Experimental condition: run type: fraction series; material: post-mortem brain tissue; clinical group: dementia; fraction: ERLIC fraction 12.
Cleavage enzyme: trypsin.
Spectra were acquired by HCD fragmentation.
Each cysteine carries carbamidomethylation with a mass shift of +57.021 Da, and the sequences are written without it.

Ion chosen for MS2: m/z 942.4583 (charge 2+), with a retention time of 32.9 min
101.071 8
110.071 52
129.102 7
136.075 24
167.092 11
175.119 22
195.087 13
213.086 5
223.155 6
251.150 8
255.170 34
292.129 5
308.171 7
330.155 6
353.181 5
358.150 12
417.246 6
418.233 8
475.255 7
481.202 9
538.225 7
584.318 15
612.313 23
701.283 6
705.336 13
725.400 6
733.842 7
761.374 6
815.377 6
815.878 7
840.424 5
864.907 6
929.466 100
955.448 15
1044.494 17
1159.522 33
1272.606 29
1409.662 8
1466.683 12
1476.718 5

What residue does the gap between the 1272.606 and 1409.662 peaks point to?
The interval measures 137.056 and matches histidine (H), residue mass 137.059.

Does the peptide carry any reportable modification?
Yes: acetylation on the N-terminus.

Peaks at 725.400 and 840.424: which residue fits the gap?
The interval measures 115.024 and matches aspartate (D), residue mass 115.027.

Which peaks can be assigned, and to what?
imm Q = 101.071, imm H = 110.071, imm Y = 136.075, int. GH-CO = 167.092, y1+ = 175.119, int. GH = 195.087, int. DP = 213.086, int. HL-CO = 223.155, int. HL = 251.150, b2+ = 255.170, int. GHL = 308.171, int. YGH = 358.150, y3+ = 417.246, b3+ = 418.233, b4+ = 475.255, int. HLDD = 481.202, a5+ = 584.318, b5+ = 612.313, y12++ = 705.336, b6+ = 725.400, y13++ = 733.842, y6+ = 761.374, y14++ = 815.377, y14++ M+1 = 815.878, b7+ = 840.424, y15++ = 864.907, y8+ = 929.466, b8+ = 955.448, y9+ = 1044.494, y10+ = 1159.522, y11+ = 1272.606, y12+ = 1409.662, y13+ = 1466.683

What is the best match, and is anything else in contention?
[Acetyl]-IVYGHLDDPASQEIER
Conf.: secure

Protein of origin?
Aconitate hydratase, mitochondrial (ACO2, Q99798), residues 69 to 84.

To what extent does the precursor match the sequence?
Error -2.2 ppm vs. calculated m/z 942.4603.

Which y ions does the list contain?
y1, y3, y6, y8, y9, y10, y11, y12, y13, y14 and y15.

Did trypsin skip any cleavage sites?
There are none.